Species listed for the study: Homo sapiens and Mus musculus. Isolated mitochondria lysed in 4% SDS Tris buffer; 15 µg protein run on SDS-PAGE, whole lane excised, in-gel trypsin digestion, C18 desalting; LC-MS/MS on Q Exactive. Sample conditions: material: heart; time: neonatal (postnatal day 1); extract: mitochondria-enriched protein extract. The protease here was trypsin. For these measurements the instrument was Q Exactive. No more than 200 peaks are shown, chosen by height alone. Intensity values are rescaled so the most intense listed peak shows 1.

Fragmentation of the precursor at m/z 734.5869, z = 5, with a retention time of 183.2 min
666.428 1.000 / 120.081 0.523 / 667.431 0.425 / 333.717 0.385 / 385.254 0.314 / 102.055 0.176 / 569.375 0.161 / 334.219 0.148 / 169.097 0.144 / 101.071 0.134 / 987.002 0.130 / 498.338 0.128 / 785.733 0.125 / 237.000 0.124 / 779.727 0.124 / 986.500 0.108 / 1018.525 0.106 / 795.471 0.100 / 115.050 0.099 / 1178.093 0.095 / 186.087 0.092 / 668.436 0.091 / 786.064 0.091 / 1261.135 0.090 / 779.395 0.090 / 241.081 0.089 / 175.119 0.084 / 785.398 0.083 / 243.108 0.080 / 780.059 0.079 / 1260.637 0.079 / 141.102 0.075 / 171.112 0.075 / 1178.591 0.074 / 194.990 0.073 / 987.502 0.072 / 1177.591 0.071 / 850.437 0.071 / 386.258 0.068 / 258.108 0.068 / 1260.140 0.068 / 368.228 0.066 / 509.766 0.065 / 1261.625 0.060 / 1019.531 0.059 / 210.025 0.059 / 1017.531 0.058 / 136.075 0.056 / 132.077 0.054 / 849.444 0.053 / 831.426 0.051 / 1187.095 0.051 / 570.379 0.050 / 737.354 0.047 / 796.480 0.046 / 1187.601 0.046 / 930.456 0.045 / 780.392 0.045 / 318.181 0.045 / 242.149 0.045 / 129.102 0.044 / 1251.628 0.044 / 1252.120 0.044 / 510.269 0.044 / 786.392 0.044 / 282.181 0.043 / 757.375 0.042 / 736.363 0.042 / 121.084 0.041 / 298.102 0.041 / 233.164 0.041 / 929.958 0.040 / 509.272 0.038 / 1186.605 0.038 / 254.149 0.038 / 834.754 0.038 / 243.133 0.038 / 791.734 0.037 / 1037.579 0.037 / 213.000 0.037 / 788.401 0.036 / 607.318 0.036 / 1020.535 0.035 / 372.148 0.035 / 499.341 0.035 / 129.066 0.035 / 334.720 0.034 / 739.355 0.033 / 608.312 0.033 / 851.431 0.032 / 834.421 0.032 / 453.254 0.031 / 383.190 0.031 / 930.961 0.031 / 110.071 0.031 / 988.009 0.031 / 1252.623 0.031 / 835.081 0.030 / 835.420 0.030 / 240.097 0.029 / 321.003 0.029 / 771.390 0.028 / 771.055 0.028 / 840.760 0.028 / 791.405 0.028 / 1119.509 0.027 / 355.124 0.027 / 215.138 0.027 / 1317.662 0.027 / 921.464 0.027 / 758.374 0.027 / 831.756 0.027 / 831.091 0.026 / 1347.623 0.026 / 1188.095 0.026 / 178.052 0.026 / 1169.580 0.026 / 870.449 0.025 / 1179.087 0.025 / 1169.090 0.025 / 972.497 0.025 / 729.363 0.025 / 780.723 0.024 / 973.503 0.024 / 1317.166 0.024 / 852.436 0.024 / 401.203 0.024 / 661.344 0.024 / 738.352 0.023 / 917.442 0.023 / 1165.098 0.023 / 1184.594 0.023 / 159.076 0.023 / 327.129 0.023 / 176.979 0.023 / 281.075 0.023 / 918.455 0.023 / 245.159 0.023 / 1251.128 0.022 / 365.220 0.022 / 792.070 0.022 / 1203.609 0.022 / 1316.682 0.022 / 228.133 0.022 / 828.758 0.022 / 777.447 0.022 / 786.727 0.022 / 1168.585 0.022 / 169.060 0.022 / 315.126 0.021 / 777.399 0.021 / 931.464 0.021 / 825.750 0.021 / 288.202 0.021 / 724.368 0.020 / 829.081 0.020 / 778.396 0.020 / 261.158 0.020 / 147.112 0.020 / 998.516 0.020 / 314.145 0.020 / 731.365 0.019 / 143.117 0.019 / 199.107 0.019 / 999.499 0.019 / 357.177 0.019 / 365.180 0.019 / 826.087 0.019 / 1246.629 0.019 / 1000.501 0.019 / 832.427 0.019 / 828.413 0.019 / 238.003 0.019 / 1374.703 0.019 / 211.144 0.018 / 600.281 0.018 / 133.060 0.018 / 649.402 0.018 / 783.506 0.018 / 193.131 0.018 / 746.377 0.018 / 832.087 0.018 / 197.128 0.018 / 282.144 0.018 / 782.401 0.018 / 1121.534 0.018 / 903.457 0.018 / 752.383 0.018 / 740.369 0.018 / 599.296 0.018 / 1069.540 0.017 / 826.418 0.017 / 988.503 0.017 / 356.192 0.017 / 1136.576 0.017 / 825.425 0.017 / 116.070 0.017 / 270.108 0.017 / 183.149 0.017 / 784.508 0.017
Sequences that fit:
#1 LGFYGLHESDLDKVFHLPTTTFIGGQEPALPLR, probability 99%
Mods: none
Monoisotopic mass: 3667.9039 Da
Protein: 2-oxoglutarate dehydrogenase complex component E1 (Ogdh, Q60597)
Protein positions: 172-204
Organism: Mus musculus
Ion assignments: 175.119 (y1); 288.202 (y2); 385.254 (y3); 193.131 (y3²⁺); 498.338 (y4); 569.375 (y5); 666.428 (y6); 333.717 (y6²⁺); 795.471 (y7); 1037.579 (y10); 171.112 (b2); 318.181 (b3); 788.401 (b7); 917.442 (b8); 1119.509 (b10); 1347.623 (b12); 929.958 (b16²⁺); 986.500 (b17²⁺); 1186.605 (b21²⁺); 791.405 (b21³⁺); 1260.140 (b22²⁺); 1316.682 (b23²⁺); 368.228 (y3-NH3); 649.402 (y6-NH3); 729.363 (b13-H2O²⁺); 1177.591 (b21-H2O²⁺); 1251.128 (b22-H2O²⁺); 1251.628 (b22-NH3²⁺); 143.117 (a2); 115.050 (internal-GG); 141.102 (internal-PA-CO); 169.097 (internal-PA); 183.149 (internal-LP-CO); 186.087 (internal-GQ); 199.107 (internal-PT); 211.144 (internal-LP); 228.133 (internal-IGG); 233.164 (internal-FI-CO); 240.097 (internal-QE-H2O); 243.108 (internal-GGQ); 258.108 (internal-QE); 261.158 (internal-FI); 282.181 (internal-PAL); 315.126 (internal-GQE); 356.192 (internal-IGGQ); 372.148 (internal-GGQE); 101.071 (imm. Q); 102.055 (imm. E); 110.071 (imm. H); 120.081 (imm. F); 136.075 (imm. Y); 121.084 (imm. F isotope); 334.219 (y6²⁺ isotope); 334.720 (y6²⁺ 2nd isotope); 386.258 (y3 isotope); 499.341 (y4 isotope); 570.379 (y5 isotope); 667.431 (y6 isotope); 668.436 (y6 2nd isotope); 791.734 (b21³⁺ isotope); 792.070 (b21³⁺ 2nd isotope); 796.480 (y7 isotope); 930.456 (b16²⁺ isotope); 930.961 (b16²⁺ 2nd isotope); 931.464 (b16²⁺ 3rd isotope); 987.002 (b17²⁺ isotope); 987.502 (b17²⁺ 2nd isotope); 988.009 (b17²⁺ 3rd isotope); 1178.093 (b21-H2O²⁺ isotope); 1178.591 (b21-H2O²⁺ 2nd isotope); 1179.087 (b21-H2O²⁺ 3rd isotope); 1252.120 (b22-NH3²⁺ isotope); 1252.623 (b22-NH3²⁺ 2nd isotope); 1260.637 (b22²⁺ isotope); 1261.135 (b22²⁺ 2nd isotope)
Probable second peptide in the scan: GTLEDQIIQANPALEAFGNAK (3+, m/z 734.05): 147.112 (y1); 159.076 (b2); 401.203 (b4); 607.318 (y6); 736.363 (y7); 757.375 (b7); 849.444 (y8); 870.449 (b8); 998.516 (b9); 1017.531 (y10)